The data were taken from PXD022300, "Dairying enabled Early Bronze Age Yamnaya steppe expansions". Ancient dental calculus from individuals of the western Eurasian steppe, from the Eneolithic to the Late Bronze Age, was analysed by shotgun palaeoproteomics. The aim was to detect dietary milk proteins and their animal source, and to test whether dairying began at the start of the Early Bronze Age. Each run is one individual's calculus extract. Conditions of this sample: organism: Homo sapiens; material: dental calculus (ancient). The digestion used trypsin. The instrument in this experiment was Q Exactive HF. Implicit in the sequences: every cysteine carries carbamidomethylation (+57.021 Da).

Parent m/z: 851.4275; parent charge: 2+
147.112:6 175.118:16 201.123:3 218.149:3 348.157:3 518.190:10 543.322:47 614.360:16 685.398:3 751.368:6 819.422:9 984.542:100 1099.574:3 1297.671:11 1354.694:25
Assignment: SLM[+15.9949]GPTDPTTAAPGTIR - confident
Chemical formula: C71H120N20O26S
Precursor mass error: +0.1 ppm
Bonds covered: 9 of 16
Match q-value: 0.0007
Stretches of unproven order: S1-L2, P5-T6, P8-T10, P13-I16
Fragment annotation: 984.542 y10 | 543.322 y5 | 1354.694 y14 | 614.360 y6 | 175.118 y1 | 1297.671 y13 | 819.422 prec-64^2+ | 751.368 y15^2+ | 1099.574 y11 | 348.157 b3 | 201.123 b2 | 685.398 y7